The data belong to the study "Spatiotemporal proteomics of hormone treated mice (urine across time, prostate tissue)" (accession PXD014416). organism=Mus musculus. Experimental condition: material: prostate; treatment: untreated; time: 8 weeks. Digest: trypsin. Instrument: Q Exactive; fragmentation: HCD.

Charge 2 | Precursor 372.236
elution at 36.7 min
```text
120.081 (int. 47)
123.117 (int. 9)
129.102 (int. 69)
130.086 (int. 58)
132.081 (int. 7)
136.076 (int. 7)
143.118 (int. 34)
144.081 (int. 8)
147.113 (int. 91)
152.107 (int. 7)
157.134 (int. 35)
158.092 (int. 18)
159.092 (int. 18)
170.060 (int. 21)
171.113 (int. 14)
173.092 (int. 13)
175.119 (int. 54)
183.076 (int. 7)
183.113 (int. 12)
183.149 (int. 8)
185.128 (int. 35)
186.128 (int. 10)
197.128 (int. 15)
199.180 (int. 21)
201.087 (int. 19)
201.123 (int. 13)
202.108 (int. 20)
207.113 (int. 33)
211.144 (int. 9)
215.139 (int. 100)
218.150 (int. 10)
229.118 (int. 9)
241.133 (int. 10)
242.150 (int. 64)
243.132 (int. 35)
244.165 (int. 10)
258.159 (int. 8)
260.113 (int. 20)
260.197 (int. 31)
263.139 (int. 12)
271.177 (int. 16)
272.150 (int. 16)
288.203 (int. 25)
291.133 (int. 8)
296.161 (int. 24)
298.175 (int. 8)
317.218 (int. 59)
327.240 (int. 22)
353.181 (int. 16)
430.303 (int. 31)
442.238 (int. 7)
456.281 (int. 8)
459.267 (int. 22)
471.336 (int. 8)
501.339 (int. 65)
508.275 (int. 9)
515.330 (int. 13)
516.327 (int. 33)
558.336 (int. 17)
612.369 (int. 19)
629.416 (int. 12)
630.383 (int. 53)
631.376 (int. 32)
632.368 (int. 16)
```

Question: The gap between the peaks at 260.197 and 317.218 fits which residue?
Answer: That is a gap of 57.021, so it matches glycine (G) (residue mass 57.021).

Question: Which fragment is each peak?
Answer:
129.10 y1-H2O
130.09 y1-NH3
147.11 y1
215.14 a2
242.15 internal ALG
243.13 b2
260.20 y2
296.16 b3-H2O
317.22 y3
430.30 y4
501.34 y5
612.37 y6-H2O
630.38 y6

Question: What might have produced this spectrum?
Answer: LEALGIK
Match probability: 0.99
Other contenders: none

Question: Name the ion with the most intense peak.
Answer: The ion a2 accounts for m/z 215.139: the first 2 residues (LE), charge 1+, minus CO.

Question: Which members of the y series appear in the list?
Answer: y1, y2, y3, y4, y5 and y6.

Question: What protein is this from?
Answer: Calpastatin (Cast, P51125), residues 272 to 278; number of other genes with the same peptide: 1.

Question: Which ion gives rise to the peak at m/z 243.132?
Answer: The ion b2 accounts for m/z 243.132: the first 2 residues (LE), charge 1+.